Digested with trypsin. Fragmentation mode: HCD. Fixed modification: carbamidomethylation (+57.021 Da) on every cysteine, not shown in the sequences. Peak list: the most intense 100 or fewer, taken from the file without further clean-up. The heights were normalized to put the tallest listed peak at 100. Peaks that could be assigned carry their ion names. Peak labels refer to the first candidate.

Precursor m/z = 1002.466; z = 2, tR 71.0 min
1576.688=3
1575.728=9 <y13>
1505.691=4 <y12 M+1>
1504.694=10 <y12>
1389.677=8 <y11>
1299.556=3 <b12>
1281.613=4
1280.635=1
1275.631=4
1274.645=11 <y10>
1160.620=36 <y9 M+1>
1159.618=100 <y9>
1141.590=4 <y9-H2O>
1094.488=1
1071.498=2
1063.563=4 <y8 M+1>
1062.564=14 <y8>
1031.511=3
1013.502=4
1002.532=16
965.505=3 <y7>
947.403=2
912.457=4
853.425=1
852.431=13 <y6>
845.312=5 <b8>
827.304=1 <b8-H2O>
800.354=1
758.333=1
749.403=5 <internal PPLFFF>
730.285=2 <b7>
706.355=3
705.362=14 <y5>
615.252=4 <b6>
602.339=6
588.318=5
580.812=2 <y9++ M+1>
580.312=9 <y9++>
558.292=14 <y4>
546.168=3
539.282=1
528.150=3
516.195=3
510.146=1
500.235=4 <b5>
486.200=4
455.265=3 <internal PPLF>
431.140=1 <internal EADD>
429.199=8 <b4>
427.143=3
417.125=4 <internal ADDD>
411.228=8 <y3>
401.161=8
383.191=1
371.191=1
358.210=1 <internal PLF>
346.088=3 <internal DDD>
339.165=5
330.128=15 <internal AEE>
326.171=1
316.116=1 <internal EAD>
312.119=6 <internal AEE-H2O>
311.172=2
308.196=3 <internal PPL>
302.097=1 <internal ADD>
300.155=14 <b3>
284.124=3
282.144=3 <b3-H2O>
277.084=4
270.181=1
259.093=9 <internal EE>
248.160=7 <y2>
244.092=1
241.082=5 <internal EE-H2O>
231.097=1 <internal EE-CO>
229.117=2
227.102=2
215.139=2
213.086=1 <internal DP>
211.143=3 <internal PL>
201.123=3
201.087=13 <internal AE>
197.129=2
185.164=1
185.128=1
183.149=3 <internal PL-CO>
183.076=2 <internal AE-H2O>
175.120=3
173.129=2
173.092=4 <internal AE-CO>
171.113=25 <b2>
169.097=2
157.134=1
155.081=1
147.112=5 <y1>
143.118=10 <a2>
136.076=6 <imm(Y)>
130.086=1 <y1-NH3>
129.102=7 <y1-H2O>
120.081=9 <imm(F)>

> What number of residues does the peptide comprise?
17 amino acid residues.

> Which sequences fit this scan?
VAEEADDDPPLFFFYTK, probability 99%

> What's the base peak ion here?
m/z 1159.618 represents y9, namely the last 9 residues (PPLFFFYTK), charge 1+.